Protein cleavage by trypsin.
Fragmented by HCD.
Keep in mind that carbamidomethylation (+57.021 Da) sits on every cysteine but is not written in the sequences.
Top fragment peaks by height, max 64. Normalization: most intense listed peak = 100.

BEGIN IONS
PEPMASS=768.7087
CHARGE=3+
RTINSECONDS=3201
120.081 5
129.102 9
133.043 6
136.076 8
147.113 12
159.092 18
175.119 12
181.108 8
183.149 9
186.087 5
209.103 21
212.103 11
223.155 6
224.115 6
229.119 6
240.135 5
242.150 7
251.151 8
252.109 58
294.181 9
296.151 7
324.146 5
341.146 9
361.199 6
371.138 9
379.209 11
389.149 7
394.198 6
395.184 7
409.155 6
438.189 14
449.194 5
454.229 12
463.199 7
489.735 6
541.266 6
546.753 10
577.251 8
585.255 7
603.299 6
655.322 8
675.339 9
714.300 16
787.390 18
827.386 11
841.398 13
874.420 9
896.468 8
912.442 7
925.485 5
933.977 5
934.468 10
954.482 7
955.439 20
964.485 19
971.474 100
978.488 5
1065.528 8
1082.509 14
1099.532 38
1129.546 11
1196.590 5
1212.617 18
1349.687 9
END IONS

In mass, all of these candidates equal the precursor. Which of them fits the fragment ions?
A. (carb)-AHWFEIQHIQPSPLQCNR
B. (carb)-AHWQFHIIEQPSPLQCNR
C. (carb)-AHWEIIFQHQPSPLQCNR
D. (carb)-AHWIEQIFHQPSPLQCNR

A, which is (carb)-AHWFEIQHIQPSPLQCNR. Totals of matched b and y ions: 20 for A, 12 for B, 12 for C and 12 for D.

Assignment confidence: high, 99%
Interpreted peaks:
immonium F: 120.08
immonium C(cam): 133.04
immonium W: 159.09
y1: 175.12
internal-HI-CO: 223.16
a2: 224.12
internal-IQ: 242.15
internal-HI: 251.15
b2: 252.11
internal-HW-CO: 296.15
internal-HW: 324.15
internal-IQH: 379.21
y6++: 394.20
b3: 438.19
y3: 449.19
internal-WFE: 463.20
y9-H2O++: 541.27
b8++: 546.75
y4: 577.25
b4: 585.26
b9++: 603.30
y11++: 675.34
b5: 714.30
y6: 787.39
b6: 827.39
y7: 874.42
y15++: 933.98
b7: 955.44
y8: 971.47
y9-NH3: 1082.51
y9: 1099.53
y10: 1212.62
y11: 1349.69